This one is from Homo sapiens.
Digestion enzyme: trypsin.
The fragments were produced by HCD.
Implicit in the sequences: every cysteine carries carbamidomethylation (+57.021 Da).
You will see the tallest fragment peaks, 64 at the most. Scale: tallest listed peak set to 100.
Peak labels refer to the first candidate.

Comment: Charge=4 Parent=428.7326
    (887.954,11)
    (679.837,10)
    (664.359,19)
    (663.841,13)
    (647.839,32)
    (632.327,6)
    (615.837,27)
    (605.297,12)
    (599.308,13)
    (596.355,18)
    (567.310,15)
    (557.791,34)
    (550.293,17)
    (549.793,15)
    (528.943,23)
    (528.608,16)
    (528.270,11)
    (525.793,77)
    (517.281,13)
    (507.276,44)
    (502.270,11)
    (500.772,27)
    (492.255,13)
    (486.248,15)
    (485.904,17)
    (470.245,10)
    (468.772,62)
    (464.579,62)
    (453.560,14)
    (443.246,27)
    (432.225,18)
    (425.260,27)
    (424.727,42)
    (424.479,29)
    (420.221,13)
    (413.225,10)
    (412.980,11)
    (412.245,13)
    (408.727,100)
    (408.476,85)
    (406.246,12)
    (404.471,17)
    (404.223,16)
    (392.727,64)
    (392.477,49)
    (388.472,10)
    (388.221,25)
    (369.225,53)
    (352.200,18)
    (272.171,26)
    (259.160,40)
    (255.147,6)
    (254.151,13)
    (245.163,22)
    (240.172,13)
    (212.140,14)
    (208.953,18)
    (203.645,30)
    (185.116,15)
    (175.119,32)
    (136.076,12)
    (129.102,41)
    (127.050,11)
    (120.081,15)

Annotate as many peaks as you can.
175.119 (y_1 +R) | 272.171 (y_2 +P) | 369.225 (y_3 +P) | 185.116 (y_3²⁺) | 596.355 (y_6 +GGL) | 500.772 (y_9²⁺ +SM(ox)R(me)) | 557.791 (y_10²⁺ +N) | 679.837 (y_12²⁺ +PM(ox)) | 453.560 (y_12³⁺) | 485.904 (y_13³⁺ +P) | 528.608 (y_14³⁺ +K) | 129.102 (b_2²⁺ +KK) | 255.147 (y_2-NH3) | 352.200 (y_3-NH3) | 468.772 (y_9-CH4SO²⁺) | 492.255 (y_9-NH3²⁺) | 525.793 (y_10-CH4SO²⁺) | 647.839 (y_12-CH4SO²⁺) | 240.172 (b_2-NH3) | 663.841 (b_12-NH3²⁺) | 424.479 (parent-NH3⁴⁺) | 470.245 (int. KPPM(ox)) | 424.727 (parent-NH3⁴⁺ M+1) | 528.943 (y_14³⁺ M+1)

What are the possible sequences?
KKPPM(ox)NSM(ox)R(me)GGLPPR
Match confidence: confident, 99%

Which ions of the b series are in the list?
b2.

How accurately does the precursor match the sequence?
Error -0.5 ppm vs. calculated m/z 428.7328.

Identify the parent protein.
RNA-binding protein EWS (EWSR1, Q01844), residues 447 to 461.